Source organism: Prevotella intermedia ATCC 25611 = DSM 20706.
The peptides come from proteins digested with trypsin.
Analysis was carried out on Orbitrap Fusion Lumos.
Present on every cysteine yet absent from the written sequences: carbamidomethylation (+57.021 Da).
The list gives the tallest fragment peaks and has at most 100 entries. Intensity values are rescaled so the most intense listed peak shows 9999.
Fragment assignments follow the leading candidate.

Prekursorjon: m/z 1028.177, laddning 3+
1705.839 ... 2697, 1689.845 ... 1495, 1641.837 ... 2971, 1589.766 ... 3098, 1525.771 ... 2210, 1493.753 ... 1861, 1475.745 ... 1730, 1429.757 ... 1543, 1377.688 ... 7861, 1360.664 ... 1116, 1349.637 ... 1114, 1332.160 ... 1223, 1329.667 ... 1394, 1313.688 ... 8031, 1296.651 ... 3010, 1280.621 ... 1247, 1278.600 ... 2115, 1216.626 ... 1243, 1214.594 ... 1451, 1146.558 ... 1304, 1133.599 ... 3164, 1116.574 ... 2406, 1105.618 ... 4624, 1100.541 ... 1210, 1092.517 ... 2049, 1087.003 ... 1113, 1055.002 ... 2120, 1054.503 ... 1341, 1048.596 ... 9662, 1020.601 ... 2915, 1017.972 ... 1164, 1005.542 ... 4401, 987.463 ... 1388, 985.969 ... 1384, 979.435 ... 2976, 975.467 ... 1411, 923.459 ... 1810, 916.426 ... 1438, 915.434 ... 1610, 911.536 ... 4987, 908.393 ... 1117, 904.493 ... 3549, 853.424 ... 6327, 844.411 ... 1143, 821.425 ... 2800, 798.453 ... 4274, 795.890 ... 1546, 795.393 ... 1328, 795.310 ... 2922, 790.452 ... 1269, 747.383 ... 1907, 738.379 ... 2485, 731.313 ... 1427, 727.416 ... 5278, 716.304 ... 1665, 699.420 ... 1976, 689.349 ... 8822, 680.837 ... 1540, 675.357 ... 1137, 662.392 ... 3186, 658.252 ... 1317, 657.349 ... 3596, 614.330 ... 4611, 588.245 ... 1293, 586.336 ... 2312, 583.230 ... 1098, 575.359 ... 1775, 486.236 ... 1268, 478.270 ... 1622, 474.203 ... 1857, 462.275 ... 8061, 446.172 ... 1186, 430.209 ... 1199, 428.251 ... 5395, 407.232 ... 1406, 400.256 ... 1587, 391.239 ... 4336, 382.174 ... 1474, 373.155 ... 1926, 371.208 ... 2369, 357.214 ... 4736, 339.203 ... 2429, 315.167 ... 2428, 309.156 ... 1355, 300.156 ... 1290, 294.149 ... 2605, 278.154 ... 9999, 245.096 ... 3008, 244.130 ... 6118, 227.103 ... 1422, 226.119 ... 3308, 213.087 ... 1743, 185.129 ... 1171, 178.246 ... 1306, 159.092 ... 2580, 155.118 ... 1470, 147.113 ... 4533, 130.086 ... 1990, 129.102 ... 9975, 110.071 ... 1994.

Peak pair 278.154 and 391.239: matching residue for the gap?
The difference is 113.085, which corresponds to leucine or isoleucine (L/I), residue mass 113.084.

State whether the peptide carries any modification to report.
Yes. Modification list: oxidation on M12 and oxidation on M18.

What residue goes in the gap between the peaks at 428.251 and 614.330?
Subtraction gives 186.079, which matches the residue mass of tryptophan (W) (186.079).

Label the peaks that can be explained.
- y1, 147.113
- y2, 278.154
- y3, 391.239
- y4, 462.275
- y5, 575.359
- y6, 662.392
- y7, 790.452
- y8, 904.493
- y9, 1005.542
- y10, 1133.599
- y12, 1377.688
- y12(2+), 689.349
- y14, 1589.766
- y14(2+), 795.393
- y19(2+), 1017.972
- b2, 244.130
- b3, 357.214
- b4, 428.251
- b5, 614.330
- b6, 727.416
- b7, 798.453
- b8, 911.536
- b9, 1048.596
- b10, 1105.618
- b12(2+), 675.357
- b14, 1493.753
- b14(2+), 747.383
- b16, 1705.839
- b16(2+), 853.424
- b18(2+), 975.467
- y1-H2O, 129.102
- y1-NH3, 130.086
- y10-NH3, 1116.574
- y12-CH4SO, 1313.688
- y12-NH3, 1360.664
- y12-CH4SO(2+), 657.349
- y12-NH3(2+), 680.837
- y14-CH4SO, 1525.771
- y19-CH4SO(2+), 985.969
- b2-H2O, 226.119
- b2-NH3, 227.103
- b3-H2O, 339.203
- b14-CH4SO, 1429.757
- b14-H2O, 1475.745
- b14-H2O(2+), 738.379
- b16-CH4SO, 1641.837
- b16-H2O(2+), 844.411
- a4, 400.256
- a5, 586.336
- a6, 699.420
- a9, 1020.601
- internal LA, 185.129
- internal PD, 213.087
- internal PM[Oxidation], 245.096
- internal DLA, 300.156
- internal LAW, 371.208
- internal PM[Oxidation]Q, 373.155
- internal PM[Oxidation]QT, 474.203
- internal DLAW, 486.236
- internal PM[Oxidation]QTN, 588.245
- internal PM[Oxidation]QTNQ, 716.304
- H immonium, 110.071
- W immonium, 159.092
- y14(2+) 13C, 795.890

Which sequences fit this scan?
KDLAWIALHGPM[Oxidation]GSPDPM[Oxidation]QTNQSIAIMK (99%)

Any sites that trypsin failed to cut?
1, on the C-terminal side of K1.

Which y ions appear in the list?
y1, y2, y3, y4, y5, y6, y7, y8, y9, y10, y12, y14 and y19.

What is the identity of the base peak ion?
m/z 278.154, ion y2, the last 2 residues (MK), charge 1+.